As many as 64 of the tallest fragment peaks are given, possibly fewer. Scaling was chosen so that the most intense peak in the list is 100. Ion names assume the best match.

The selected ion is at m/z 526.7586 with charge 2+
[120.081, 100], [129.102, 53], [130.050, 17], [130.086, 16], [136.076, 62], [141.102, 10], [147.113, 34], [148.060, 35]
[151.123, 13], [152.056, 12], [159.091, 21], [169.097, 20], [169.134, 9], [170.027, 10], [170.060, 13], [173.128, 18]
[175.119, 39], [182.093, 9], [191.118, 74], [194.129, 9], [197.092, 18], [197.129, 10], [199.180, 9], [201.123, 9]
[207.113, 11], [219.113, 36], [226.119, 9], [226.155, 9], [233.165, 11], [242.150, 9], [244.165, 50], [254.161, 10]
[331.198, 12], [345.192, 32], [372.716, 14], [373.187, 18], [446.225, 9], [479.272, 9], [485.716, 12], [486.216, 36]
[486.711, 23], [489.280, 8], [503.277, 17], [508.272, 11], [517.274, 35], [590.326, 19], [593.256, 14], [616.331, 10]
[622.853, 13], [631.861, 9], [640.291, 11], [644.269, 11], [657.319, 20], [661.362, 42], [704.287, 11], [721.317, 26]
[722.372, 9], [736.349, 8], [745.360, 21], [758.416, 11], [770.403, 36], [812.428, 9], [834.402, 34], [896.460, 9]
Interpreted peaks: 120.08: imm. F | 191.12: a2 | 129.10: y1-H2O | 244.17: y2 | 219.11: b2 | 770.40: y7-CH4SO | 147.11: y1 | 834.40: y7 | 721.32: y6 | 657.32: y6-CH4SO | 130.09: y1-NH3 | 593.26: y5 | 331.20: y3 | 704.29: y6-NH3 | 226.16: y2-H2O | 446.23: y4
Interpretation: AFLQM[Oxidation]DSPK, almost certain, 99%
Calculated monoisotopic mass: 1051.5008 Da
Explained intensity: 40%
Order not shown by the fragments: A1-F2

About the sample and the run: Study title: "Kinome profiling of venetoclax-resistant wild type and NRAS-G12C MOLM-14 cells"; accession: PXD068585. The sample comes from Homo sapiens. Recorded for this sample: strain: MOLM-14; material: cells; genotype: NRAS G12C; extract: multiplexed kinase inhibitor bead enrichment. Digestion of the proteins employed trypsin. Setup: Q Exactive HF, HCD.